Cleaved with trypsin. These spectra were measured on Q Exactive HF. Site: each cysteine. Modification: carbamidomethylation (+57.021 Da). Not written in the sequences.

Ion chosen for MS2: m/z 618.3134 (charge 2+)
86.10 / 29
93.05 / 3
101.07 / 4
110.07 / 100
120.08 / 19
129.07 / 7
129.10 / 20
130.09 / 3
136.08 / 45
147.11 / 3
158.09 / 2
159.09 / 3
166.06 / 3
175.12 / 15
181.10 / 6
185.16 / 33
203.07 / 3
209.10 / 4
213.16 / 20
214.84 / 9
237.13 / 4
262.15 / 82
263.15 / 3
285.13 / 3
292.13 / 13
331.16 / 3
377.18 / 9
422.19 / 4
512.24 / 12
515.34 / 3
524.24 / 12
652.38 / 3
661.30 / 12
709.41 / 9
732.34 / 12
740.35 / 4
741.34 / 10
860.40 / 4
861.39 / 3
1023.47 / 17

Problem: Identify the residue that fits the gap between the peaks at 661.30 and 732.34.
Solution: The residue mass of alanine (A) is 71.04, which matches the gap of 71.04.

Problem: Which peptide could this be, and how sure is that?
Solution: LVYQAHFN[Deamidated]SR
P(correct): 99%

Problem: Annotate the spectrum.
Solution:
imm. L/I	86.10
imm. Q	101.07
imm. H	110.07
imm. F	120.08
imm. Y	136.08
y1-NH3	158.09
y1	175.12
a2	185.16
internal N[Deamidated]S	203.07
internal AH	209.10
b2	213.16
y2	262.15
internal HF	285.13
internal YQ	292.13
y5 2+	331.16
y3	377.18
y7-NH3 2+	422.19
y8 2+	512.24
y4	524.24
y5	661.30
y6	732.34
y7	860.40
y8	1023.47

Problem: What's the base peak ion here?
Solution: mz=110.07; ion=imm. H; description=the immonium ion of histidine

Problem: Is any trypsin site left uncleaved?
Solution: None present.

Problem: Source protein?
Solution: Sushi, von Willebrand factor type A, EGF and pentraxin domain-containing protein 1 (DPMN_153624, A0A9D4J685), residues 511 to 520.

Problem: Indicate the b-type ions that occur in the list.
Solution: b2.